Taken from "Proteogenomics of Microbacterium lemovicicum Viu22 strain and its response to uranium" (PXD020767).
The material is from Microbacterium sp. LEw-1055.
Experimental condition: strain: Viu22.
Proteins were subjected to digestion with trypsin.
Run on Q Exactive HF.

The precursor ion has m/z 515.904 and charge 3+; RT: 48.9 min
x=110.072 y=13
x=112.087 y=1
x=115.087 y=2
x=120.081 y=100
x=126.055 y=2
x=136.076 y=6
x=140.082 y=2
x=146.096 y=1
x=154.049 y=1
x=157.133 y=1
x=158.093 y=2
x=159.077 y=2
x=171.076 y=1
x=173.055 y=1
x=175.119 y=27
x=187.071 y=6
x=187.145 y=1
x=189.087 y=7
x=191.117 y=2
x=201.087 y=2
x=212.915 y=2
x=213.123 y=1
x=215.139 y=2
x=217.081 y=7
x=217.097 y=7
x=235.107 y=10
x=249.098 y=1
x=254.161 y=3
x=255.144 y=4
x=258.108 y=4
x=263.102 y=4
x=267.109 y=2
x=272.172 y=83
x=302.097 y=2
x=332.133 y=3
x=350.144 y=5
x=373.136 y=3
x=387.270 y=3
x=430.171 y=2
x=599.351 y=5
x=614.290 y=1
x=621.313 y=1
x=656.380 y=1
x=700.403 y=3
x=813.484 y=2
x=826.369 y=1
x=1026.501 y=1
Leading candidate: FDGEALYEHPDPR (0.90)
Modified residues: none; Molecular formula: C69H96N18O23; Explained intensity: 83%; Measured neutral mass: 1544.690 Da; Order taken from the database: F1-D2, G3-A5, L6-E8, H9-D11
Explained peaks:
110.072	imm H
112.087	imm R-NH3
120.081	imm F
136.076	imm Y
158.093	y1-NH3+
159.077	internal GE-CO
173.055	internal DG
175.119	y1+
187.071	internal GE
201.087	internal EA
235.107	a2+
249.098	internal EH-H2O
254.161	y2-H2O+
255.144	y2-NH3+
258.108	internal GEA
263.102	b2+
267.109	internal EH
272.172	y2+
302.097	internal DGE
350.144	internal HPD
373.136	internal DGEA
430.171	internal YEH
621.313	y5+
1026.501	y8+
Probable co-eluting peptide: SEITPDLVR, 2+, precursor 515.28. Ions: b2+ 217.081, y3+ 387.270, y5+ 599.351, y6+ 700.403, y7+ 813.484